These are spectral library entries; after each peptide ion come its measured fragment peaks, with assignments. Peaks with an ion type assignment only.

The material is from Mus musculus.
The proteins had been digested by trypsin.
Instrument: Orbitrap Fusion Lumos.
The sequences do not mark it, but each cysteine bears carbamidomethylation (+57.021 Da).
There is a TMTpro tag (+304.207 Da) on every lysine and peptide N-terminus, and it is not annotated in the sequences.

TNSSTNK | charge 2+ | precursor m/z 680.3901
305.214 540 intact tag
378.267 93 a1
406.262 378 b1
451.320 467 y1
492.309 54 a2
520.304 265 b2
548.338 46 y2-NH3
565.361 308 y2
579.341 139 a3
589.325 54 b3-H2O
607.336 240 b3
666.372 89 a4
666.410 228 y3
671.877 37 prec-NH3++
676.357 66 b4-H2O
694.368 217 b4
753.441 173 y4
767.421 93 a5
777.405 78 b5-H2O
795.415 162 b5
840.473 202 y5
881.461 41 a6
891.448 47 b6-H2O
909.458 202 b6
937.489 51 y6-NH3
954.515 173 y6
1359.762 999 prec
ID confidence: 0.99

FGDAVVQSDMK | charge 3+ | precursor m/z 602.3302
228.134 72 internal-VQ
305.214 149 intact tag
447.737 60 y5-H2O++
451.320 533 y1
452.283 72 b1
509.304 29 b2
582.360 220 y2
624.331 621 b3
667.372 64 a4
695.368 999 b4
697.386 117 y3
766.441 144 a5
784.418 228 y4
794.436 687 b5
893.505 124 b6
895.450 68 y5-NH3
912.475 59 y5
ID confidence: 0.99